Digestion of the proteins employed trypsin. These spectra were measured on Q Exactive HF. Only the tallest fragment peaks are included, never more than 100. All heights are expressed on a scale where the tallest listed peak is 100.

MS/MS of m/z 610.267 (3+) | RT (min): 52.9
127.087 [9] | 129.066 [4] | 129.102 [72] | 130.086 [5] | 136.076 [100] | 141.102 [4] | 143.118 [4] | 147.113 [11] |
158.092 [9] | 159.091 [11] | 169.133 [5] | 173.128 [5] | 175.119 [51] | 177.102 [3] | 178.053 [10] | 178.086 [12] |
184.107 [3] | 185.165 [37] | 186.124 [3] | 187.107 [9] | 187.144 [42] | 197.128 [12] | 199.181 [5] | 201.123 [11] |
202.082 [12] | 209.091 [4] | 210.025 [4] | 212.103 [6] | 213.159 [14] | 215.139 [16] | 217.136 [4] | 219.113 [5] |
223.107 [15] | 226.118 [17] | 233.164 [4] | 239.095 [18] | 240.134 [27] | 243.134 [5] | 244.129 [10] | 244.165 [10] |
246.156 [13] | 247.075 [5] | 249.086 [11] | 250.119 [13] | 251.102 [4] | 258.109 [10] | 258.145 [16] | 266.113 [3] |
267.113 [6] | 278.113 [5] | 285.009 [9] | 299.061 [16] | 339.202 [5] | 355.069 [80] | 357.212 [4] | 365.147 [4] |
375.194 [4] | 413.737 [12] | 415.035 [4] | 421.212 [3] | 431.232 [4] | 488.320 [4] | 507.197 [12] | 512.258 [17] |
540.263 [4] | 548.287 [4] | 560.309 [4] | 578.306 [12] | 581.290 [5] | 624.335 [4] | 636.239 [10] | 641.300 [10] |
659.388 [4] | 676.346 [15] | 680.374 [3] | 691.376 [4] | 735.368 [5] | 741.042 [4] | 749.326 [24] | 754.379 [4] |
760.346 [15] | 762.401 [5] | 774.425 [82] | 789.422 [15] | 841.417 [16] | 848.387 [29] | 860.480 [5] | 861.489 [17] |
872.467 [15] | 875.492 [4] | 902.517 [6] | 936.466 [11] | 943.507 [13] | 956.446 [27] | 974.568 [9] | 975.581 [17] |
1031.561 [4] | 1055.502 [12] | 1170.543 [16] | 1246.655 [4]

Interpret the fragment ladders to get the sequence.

Precursor m/z 610.267 at 3+ works out to 1827.779 Da neutral mass.

From a start of water plus a proton (19.018), the y ions read from the C-terminal end:
y1 175.119: +156.101 = R
y2 246.156: +71.037 = A
y3 375.194: +129.038 = E
y4 512.258: +137.064 = H
y5 641.300: +129.042 = E
y6 754.379: +113.079 = L/I
y7 841.417: +87.038 = S
y8 956.446: +115.029 = D
y9 1055.502: +99.056 = V
y10 1170.543: +115.041 = D
Step from the last y ion to MH+: 658.24 = a gap of unknown composition

b-ion ladder, read starting at the N-terminus, from a single proton (1.007):
b2 251.102: +250.095 = maybe S + Y; order not shown
b3 365.147: +114.045 = N

The complement of y 1170.543 lies 294.10 from b 365.147: maybe F + M(+15.99), or M + Y; order not shown

Sequence with mass gaps: [250.095]N[294.10]DVDSLEHEAR. L stands for leucine or isoleucine, which have the same mass.

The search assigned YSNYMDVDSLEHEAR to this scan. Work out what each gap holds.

250.095: YS, 250.095 by calculation
294.10: YM, 294.104 by calculation
Calculated mass 1827.773 Da; observed 1827.779 Da.

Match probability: 99%
Interpreted peaks: 175.119 (y1); 246.156 (y2); 375.194 (y3); 512.258 (y4); 641.300 (y5); 754.379 (y6); 841.417 (y7); 421.212 (y7++); 956.446 (y8); 1055.502 (y9); 1170.543 (y10); 251.102 (b2); 365.147 (b3); 158.092 (y1-NH3); 223.107 (a2); 136.076 (immonium Y)